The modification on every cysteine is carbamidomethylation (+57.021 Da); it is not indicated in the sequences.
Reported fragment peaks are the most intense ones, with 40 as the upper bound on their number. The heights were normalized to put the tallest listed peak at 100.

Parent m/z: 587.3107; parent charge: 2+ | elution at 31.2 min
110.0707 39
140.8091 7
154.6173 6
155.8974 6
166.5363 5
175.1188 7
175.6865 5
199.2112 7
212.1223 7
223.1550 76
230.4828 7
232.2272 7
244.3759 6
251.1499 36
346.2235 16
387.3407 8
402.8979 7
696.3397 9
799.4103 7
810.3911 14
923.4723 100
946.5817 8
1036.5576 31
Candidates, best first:
1) HILNAFTW[Oxidation]R: moderate
Peak annotations:
ion	m/z
H immonium	110.0707
y1+	175.1188
a2+	223.1550
b2+	251.1499
b3-H2O+	346.2235
y5+	696.3397
y6+	810.3911
y7+	923.4723
y8+	1036.5576

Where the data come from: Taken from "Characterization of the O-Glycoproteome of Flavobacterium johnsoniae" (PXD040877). Sample organism: Flavobacterium johnsoniae UW101. The study characterises the O-glycoproteome of the gliding Bacteroidota bacterium Flavobacterium johnsoniae, identifying glycosylation sites and the major glycan structure. Cells were fractionated into membrane (cell envelope), soluble and culture fluid fractions. Each fraction was separated by SDS-PAGE into 12 bands and analysed. Proteins were proteolysed with trypsin. Which instrument? Orbitrap Fusion Lumos.